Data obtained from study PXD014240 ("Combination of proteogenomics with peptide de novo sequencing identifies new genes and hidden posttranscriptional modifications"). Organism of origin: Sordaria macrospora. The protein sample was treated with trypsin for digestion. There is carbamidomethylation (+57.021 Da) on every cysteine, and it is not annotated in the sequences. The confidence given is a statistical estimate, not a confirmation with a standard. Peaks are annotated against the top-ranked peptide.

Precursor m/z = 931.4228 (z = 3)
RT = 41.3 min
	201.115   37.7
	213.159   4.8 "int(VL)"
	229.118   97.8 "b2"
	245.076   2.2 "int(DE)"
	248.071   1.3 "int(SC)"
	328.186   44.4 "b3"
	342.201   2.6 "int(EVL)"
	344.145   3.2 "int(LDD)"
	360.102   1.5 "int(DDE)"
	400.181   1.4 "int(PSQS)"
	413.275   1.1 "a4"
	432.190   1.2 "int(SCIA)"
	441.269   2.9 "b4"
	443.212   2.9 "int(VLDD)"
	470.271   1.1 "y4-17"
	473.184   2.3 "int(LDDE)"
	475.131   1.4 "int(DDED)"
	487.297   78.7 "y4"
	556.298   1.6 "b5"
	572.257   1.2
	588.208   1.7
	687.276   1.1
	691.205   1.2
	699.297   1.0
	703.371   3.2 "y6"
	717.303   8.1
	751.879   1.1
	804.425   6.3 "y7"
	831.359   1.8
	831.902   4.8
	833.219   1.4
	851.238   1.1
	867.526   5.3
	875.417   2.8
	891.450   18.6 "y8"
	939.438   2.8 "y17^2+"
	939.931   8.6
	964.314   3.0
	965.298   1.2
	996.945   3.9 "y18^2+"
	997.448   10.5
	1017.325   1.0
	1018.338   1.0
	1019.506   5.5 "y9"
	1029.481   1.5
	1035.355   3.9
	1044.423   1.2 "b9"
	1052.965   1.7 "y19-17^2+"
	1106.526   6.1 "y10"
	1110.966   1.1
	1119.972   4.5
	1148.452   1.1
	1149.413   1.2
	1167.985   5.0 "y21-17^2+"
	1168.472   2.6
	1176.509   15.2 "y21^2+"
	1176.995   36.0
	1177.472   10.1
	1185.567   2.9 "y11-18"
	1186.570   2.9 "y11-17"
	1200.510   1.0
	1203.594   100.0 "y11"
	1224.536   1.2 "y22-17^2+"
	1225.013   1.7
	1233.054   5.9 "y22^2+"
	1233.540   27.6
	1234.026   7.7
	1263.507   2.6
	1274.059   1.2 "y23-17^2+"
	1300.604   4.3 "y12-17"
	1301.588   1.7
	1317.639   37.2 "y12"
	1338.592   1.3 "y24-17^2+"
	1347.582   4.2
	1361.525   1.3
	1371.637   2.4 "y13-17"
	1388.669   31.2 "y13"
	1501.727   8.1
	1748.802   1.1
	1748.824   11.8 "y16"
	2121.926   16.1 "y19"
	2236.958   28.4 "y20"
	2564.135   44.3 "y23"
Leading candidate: VEVLDDEDESCIANPSQSTTDPSKR
How sure: very strong
Competing matches: none in contention
PTMs: only the fixed ones; Elemental formula: C112H182N32O49S; Theoretical neutral mass: 2791.2454 Da; Backbone bonds with an ion: 17 of 24; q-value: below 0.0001; Protein match: TPR repeat-containing protein (SMACR_07281, A0A8S8ZLY3); Order not fixed by the main ion series: V1-E2, S10-I12, T20-D21, P22-R25